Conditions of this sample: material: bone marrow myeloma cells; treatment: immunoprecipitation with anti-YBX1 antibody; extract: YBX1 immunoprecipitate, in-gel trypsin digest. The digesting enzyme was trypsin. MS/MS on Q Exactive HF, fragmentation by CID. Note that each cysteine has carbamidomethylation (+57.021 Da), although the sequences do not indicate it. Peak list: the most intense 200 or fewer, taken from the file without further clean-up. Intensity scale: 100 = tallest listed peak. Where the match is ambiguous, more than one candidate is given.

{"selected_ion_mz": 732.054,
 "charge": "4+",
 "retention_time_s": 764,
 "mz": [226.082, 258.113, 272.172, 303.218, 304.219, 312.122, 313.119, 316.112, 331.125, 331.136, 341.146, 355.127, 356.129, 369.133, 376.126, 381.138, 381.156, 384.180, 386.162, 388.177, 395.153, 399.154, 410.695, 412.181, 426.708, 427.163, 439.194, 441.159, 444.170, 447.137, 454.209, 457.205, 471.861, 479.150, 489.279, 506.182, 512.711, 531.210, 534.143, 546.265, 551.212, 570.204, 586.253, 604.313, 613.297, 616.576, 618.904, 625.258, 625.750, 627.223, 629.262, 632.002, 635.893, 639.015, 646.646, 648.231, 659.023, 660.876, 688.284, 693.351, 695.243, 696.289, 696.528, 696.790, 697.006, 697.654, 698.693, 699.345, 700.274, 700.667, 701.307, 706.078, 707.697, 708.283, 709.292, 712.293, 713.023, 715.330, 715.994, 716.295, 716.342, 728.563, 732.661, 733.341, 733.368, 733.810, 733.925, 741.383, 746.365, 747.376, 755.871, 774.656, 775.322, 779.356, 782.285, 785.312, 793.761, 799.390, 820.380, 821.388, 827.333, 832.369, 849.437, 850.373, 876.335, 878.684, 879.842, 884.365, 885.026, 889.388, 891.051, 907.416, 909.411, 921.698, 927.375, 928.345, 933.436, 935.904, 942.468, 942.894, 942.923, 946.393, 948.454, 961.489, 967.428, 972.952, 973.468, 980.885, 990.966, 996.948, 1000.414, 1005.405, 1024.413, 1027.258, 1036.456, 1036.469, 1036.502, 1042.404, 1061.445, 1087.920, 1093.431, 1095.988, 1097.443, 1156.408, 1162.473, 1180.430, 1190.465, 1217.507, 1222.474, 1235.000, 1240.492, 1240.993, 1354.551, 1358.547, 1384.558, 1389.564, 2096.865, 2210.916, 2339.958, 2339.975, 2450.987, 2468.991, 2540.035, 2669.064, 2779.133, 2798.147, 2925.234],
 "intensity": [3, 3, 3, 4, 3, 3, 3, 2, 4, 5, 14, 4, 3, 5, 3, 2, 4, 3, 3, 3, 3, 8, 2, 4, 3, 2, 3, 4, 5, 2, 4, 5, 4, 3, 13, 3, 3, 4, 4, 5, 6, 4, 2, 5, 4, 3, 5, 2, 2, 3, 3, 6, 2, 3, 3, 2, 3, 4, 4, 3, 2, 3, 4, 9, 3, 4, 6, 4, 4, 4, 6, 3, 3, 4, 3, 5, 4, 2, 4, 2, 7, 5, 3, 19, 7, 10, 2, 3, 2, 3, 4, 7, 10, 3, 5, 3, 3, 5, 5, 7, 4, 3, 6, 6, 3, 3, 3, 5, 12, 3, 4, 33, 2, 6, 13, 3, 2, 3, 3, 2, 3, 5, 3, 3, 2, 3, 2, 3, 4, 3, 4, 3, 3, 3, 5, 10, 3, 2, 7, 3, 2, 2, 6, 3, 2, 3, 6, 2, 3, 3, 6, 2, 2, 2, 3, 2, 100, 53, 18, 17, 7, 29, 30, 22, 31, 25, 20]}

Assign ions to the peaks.
mz,ion
303.218,y2 +KR
489.279,y4 +GE
604.313,y5 +D
820.380,y7 +SE
410.695,y7^2
907.416,y8 +S
454.209,y8^2
1036.456,y9 +E
471.861,y12^3 +FDD
942.894,y16^2
1000.414,y17^2 +D
2096.865,y18 +P
2210.916,y19 +N
2339.958,y20 +E
2468.991,y21 +E
1235.000,y21^2
2540.035,y22 +A
2669.064,y23 +E
386.162,b4
457.205,b5 +A
586.253,b6 +E
715.330,y6-H2O
1097.443,y19-NH3^2
2450.987,y21-H2O
2779.133,y24-H2O
439.194,b5-H2O
1087.920,b20-H2O^2
341.146,internal ENP
399.154,internal PDAD
447.137,internal DDES

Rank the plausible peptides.
1. GAQEAEENPDADREFDDESSEDGEKR (99%)

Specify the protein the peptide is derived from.
Nuclear speckle splicing regulatory protein 1 (Nsrp1, Q5NCR9), residues 236 to 261.

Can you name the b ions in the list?
b4, b5 and b6.

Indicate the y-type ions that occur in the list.
y2, y4, y5, y7, y8, y9, y12, y16, y17, y18, y19, y20, y21, y22 and y23.

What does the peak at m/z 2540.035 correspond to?
The signal at m/z 2540.035 corresponds to y22, namely the last 22 residues (AEENPDADREFDDESSEDGEKR), charge 1+.